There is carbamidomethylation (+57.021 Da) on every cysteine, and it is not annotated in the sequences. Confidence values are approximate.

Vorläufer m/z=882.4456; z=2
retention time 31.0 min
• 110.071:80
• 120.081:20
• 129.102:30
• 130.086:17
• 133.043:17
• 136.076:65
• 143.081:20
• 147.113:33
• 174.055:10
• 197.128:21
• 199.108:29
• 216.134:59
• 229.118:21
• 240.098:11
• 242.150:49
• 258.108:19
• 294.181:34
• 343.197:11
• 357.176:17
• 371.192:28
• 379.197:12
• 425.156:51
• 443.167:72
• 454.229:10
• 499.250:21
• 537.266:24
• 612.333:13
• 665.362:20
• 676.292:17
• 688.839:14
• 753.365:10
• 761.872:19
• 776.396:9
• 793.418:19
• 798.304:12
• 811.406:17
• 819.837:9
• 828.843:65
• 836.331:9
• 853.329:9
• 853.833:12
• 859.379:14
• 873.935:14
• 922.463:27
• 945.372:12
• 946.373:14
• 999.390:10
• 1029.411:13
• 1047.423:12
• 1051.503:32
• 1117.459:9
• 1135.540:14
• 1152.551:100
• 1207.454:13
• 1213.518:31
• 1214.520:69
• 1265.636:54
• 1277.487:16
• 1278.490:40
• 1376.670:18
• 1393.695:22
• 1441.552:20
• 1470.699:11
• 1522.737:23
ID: AAVEQLTEEQKNEFK
Probability: 99%
Chemical formula: C76H122N20O28
Calculated monoisotopic mass: 1762.8737 Da
Species: Homo sapiens
Measured neutral mass: 1762.877 Da
Fragment annotation:
- 147.113: y1
- 294.181: y2
- 537.266: y4
- 665.362: y5
- 793.418: y6
- 922.463: y7
- 1051.503: y8
- 1152.551: y9
- 1265.636: y10
- 1393.695: y11
- 1522.737: y12
- 761.872: y12++
- 811.406: y13++
- 143.081: b2
- 242.150: b3
- 371.192: b4
- 499.250: b5
- 612.333: b6
- 1470.699: b13
- 129.102: y1-H2O
- 130.086: y1-NH3
- 776.396: y6-NH3
- 1376.670: y11-NH3
- 688.839: y11-NH3++
- 753.365: y12-NH3++
- 343.197: a4
- 873.935: precursor-NH3++
- 229.118: internal VE
- 240.098: internal EQ-H2O
- 258.108: internal EQ
- 357.176: internal VEQ
- 120.081: immonium F

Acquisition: The sample was sourced from Homo sapiens. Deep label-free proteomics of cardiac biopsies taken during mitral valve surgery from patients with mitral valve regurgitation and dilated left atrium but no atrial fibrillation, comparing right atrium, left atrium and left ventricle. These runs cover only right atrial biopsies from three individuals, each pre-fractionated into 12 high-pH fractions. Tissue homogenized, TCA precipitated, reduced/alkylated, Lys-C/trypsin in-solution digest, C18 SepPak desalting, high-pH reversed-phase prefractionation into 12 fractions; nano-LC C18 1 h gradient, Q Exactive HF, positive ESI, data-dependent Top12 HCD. Recorded for this sample: material: right atrium biopsy; clinical group: mitral valve regurgitation; fraction: 2. The proteins were cleaved with trypsin. The method of fragmentation was HCD.